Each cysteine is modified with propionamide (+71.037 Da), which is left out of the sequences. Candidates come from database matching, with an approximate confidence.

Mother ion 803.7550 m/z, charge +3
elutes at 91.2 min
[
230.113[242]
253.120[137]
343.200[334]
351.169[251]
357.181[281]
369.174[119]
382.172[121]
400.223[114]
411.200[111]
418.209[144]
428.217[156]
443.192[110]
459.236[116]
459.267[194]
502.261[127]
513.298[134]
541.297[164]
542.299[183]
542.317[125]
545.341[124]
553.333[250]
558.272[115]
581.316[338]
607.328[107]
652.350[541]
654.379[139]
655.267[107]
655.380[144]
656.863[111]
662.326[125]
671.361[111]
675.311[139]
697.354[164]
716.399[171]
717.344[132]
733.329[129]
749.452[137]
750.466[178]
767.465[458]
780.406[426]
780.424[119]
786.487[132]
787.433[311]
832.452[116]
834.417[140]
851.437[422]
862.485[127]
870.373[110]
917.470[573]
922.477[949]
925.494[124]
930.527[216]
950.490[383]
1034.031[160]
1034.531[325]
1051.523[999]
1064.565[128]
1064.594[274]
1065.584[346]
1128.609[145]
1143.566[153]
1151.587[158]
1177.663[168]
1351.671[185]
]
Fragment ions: y4 at 581.316 | y5 at 652.350 | y6 at 780.406 | y7 at 851.437 | y8 at 922.477 | y9 at 1051.523 | y13 at 1351.671 | y19^2+ at 1034.031 | b2 at 230.113 | b3 at 343.200 | b5 at 553.333 | b7 at 767.465 | b8 at 930.527 | y7-NH3 at 834.417 | b7-H2O at 749.452 | internal AQAF at 418.209 | internal PILTYQ at 716.399 | y19^2+ M+1 at 1034.531
Call: TQIPILTYQGGSVEAAQAFLCK, probability 98%
Calculated mass: 2408.2410 Da; Matched intensity: 46%; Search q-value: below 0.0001; Taxon: Homo sapiens; Observed mass: 2408.243 Da; Order taken from the database: T1-Q2, P4-I5, L6-T7, G10-V13, F19-K22
Apparently also in the isolation window: AGDIALLYLQEIER, 2+, precursor 802.44. Ions: b5 at 428.217 | b6 at 541.297 | b7 at 654.379 | y6 at 787.433 | y7 at 950.490

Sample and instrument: The material is from Homo sapiens. Sample details: material: cerebral cortex; clinical group: chronic traumatic encephalopathy; extract: sarkosyl-insoluble fraction. The digesting enzyme was trypsin. Measured on timsTOF Pro.